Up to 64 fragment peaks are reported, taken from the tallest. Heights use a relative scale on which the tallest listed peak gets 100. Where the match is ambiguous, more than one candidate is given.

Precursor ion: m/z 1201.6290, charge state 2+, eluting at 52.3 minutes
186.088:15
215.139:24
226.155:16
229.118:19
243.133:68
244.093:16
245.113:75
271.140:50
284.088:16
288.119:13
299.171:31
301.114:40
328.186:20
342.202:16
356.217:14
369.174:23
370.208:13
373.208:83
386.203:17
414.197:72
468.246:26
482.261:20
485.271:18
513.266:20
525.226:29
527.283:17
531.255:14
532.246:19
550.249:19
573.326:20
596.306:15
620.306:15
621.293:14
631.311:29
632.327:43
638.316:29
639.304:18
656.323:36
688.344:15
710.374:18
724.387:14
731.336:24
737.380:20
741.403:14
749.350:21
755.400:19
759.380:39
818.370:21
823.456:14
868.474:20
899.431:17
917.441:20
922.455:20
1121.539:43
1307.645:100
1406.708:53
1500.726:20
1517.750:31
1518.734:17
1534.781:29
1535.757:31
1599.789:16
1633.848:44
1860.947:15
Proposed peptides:
1. LEIGQDLVQVSVAQYADTVKPE [0.99]
Elemental formula: C106H172N26O37; Theoretical neutral mass: 2401.2377 Da; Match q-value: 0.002; Protein match: Collagen alpha-3(VI) chain (Col6a3, E9PWQ3); Residues: 474-495; Observed mass: 2401.243 Da; Order not fixed by the main ion series: L1-E2, G4-D6, S11-V12, A13-Q14, T18-V19, P21-E22
Fragment ions: y_2 = 245.11, y_3 = 373.21, y_5 = 573.33, y_6 = 688.34, y_7 = 759.38, y_8 = 922.46, y_10 = 1121.54, y_12 = 1307.65, y_13 = 1406.71, y_14 = 1534.78, y_15 = 1633.85, b_2 = 243.13, b_3 = 356.22, b_6 = 656.32, b_8 = 868.47, y_14-17 = 1517.75, b_6-18 = 638.32, b_6-17 = 639.30, a_2 = 215.14, internal-GQ = 186.09, internal-KP = 226.16, internal-DL = 229.12, internal-QD = 244.09, internal-ADT = 288.12, internal-IGQ = 299.17, internal-GQD = 301.11, internal-DLV = 328.19, internal-SVAQ = 386.20, internal-IGQD = 414.20

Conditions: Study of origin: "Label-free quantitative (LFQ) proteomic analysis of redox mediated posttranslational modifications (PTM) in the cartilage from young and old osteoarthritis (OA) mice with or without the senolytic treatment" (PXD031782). Organism of origin: Mus musculus. Recorded for this sample: strain: C57BL/6; material: knee joint cartilage; health: osteoarthritis (anterior cruciate ligament transection). Enzymatic digestion was performed using trypsin. Acquisition was done on Q Exactive HF.